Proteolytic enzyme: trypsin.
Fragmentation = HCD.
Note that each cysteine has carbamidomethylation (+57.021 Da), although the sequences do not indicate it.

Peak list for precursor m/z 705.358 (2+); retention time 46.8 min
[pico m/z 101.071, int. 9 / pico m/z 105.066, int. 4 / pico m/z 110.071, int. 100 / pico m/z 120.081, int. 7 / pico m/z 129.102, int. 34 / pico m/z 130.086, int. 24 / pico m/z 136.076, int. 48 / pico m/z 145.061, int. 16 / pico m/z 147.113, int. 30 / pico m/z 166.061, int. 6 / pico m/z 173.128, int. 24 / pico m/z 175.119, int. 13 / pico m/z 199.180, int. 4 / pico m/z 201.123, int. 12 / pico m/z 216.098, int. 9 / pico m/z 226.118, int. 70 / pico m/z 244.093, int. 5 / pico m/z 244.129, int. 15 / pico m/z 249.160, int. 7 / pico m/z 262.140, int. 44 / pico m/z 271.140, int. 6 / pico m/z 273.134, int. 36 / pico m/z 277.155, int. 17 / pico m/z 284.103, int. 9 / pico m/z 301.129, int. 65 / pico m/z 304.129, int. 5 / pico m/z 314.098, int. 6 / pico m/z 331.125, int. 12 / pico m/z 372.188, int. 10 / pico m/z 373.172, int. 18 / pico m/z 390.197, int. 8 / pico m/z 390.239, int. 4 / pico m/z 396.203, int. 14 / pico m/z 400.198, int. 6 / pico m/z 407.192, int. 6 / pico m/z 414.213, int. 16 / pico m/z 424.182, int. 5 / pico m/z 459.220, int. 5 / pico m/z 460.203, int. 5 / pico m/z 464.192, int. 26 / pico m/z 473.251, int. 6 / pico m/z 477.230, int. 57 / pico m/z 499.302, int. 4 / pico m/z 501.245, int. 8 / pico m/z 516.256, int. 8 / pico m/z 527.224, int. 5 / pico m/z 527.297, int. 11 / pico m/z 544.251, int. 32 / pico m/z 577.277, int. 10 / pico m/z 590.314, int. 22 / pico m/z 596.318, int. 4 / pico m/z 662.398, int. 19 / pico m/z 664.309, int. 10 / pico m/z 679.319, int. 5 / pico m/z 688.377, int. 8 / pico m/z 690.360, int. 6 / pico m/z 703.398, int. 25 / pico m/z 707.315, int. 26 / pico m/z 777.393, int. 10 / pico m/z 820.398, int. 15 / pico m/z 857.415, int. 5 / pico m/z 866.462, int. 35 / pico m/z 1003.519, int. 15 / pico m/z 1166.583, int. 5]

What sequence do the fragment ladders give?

From precursor m/z 705.358 and charge 2+, the neutral mass comes to 1408.701 Da.

The y ladder begins at 19.018 (water plus a proton) and is read from the C-terminus:
y1 147.113: +128.095 = K
y2 262.140: +115.027 = D
y3 390.197: +128.057 = Q
y4 477.230: +87.033 = S
y5 590.314: +113.084 = L/I
y6 703.398: +113.084 = L/I
y7 866.462: +163.064 = Y
y8 1003.519: +137.057 = H
y9 1166.583: +163.064 = Y
Last y -> MH+ (whole peptide): 243.13 = a gap (could be D + K, or R + S, in either order)

b series | from N-terminus | start H+ (1.007):
b(n) 145.061: +144.054 = a gap (could be G + S, in either order)
b(n) 244.129: +99.068 = V
b(n) 407.192: +163.063 = Y
b(n) 544.251: +137.059 = H
b(n) 707.315: +163.064 = Y
b(n) 820.398: +113.083 = L/I

Putting the steps together: [gap 144.054]VYHYLLSQDK. This is not a full sequence. Leu and Ile weigh the same, so both are written L.

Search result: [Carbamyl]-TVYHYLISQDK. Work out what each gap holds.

144.054 = [Carbamyl]-T (calculated 144.053)
Calculated mass 1408.699 Da; observed 1408.701 Da.

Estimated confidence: very strong
Identified fragments:
| m/z | ion |
|---|---|
| 147.113 | y1 |
| 262.140 | y2 |
| 390.197 | y3 |
| 477.230 | y4 |
| 590.314 | y5 |
| 703.398 | y6 |
| 866.462 | y7 |
| 1003.519 | y8 |
| 1166.583 | y9 |
| 145.061 | b1 |
| 244.129 | b2 |
| 407.192 | b3 |
| 544.251 | b4 |
| 707.315 | b5 |
| 820.398 | b6 |
| 129.102 | y1-H2O |
| 130.086 | y1-NH3 |
| 372.188 | y3-H2O |
| 373.172 | y3-NH3 |
| 459.220 | y4-H2O |
| 460.203 | y4-NH3 |
| 226.118 | b2-H2O |
| 516.256 | a4 |
| 679.319 | a5 |
| 173.128 | internal-IS-CO |
| 201.123 | internal-IS |
| 216.098 | internal-SQ |
| 244.093 | internal-QD |
| 249.160 | internal-YL-CO |
| 273.134 | internal-YH-CO |
| 277.155 | internal-YL |
| 301.129 | internal-YH |
| 331.125 | internal-SQD |
| 390.239 | internal-YLI |
| 400.198 | internal-VYH |
| 414.213 | internal-HYL |
| 464.192 | internal-YHY |
| 527.297 | internal-HYLI |
| 577.277 | internal-YHYL |
| 101.071 | imm(Q) |
| 110.071 | imm(H) |
| 136.076 | imm(Y) |